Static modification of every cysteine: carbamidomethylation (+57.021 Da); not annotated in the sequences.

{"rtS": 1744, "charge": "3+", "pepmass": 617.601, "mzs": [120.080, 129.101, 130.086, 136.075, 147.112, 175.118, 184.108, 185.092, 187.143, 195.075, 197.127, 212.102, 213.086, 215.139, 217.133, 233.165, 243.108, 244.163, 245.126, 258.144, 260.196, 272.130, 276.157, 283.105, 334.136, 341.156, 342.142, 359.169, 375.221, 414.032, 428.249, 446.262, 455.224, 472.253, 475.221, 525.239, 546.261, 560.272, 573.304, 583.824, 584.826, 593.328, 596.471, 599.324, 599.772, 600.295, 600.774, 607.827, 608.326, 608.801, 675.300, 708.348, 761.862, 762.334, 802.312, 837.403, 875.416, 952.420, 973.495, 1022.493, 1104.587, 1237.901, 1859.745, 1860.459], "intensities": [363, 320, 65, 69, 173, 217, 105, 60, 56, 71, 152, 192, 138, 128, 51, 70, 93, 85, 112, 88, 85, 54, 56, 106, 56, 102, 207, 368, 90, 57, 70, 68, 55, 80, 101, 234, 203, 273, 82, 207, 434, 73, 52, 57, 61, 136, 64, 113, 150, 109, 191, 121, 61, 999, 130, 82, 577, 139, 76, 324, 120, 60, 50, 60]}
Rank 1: ITNQDDDPDEDFAVEK
Confidence: 99%
Calculated mass: 1849.7854 Da
Share of listed intensity explained: 26%
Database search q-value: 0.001
Observed mass: 1849.781 Da
Order not shown by the fragments: I1-T2, N3-D7
Interpreted peaks: y1 147.112, y2 276.157, y3 375.221, y4 446.262, y5 593.328, y6 708.348, y7 837.403, y8 952.420, y9²⁺ 525.239, b2 215.139, b7 802.312, y1-H2O 129.101, y1-NH3 130.086, y2-H2O 258.144, y4-H2O 428.249, b2-H2O 197.127, a2 187.143, int. DFA 334.136, imm(F) 120.080

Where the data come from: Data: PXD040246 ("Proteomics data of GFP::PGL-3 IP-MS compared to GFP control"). Taxon: Caenorhabditis elegans. The sample: material: embryos; treatment: heat stress (26 °C); extract: GFP-Trap immunoprecipitation. Digestion: trypsin. These are HCD spectra acquired on Orbitrap Exploris 480.